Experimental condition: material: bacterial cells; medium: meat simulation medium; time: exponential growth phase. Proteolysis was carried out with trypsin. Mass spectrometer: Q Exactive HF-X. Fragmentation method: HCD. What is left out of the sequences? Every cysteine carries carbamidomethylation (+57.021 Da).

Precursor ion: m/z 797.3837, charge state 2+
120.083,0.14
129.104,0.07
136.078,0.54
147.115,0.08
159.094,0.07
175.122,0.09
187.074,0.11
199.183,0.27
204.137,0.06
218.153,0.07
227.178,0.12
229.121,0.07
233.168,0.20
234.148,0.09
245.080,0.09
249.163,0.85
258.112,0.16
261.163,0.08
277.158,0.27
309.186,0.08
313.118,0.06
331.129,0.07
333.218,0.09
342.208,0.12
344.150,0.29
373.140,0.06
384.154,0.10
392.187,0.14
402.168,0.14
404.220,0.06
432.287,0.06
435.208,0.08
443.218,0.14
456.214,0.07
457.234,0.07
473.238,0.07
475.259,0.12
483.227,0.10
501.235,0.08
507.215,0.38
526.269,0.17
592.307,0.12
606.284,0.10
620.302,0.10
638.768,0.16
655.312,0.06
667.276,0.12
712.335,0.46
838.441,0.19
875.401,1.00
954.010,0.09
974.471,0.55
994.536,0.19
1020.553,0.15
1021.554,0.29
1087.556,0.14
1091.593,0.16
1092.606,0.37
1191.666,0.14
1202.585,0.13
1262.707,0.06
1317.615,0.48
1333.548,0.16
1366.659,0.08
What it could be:
#1 YIDDLVYGESYTR (0.99)
Modified residues: none
Calculated mass: 1592.7359 Da
Share of listed intensity explained: 54%
Bond coverage: 9 of 12
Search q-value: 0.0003
From protein: Regulatory protein RecX (recX, A0AAW8R6W8)
Protein positions: 117-129
Species: Carnobacterium divergens
Neutral mass: 1592.753 Da
Order not shown by the fragments: Y1-I2, S10-T12
Fragment annotation:
136.078 → imm Y
175.122 → y1
187.074 → GE internal
229.121 → ID internal
249.163 → a2
277.158 → b2
344.150 → IDD internal
392.187 → b3
443.218 → DDLV internal
457.234 → IDDL internal
507.215 → b4
526.269 → y4
592.307 → a5
620.302 → b5
655.312 → y5
712.335 → y6
875.401 → y7
974.471 → y8
1087.556 → y9
1202.585 → y10
1317.615 → y11
Further peaks fit a co-eluting peptide: GSGEAVAGETVAMVVSK [z=2] - y1 147.115, y2 234.148, b4 331.129, y3 333.218, b5 402.168, y4 432.287, b6 501.235, y10 1020.553, y11 1091.593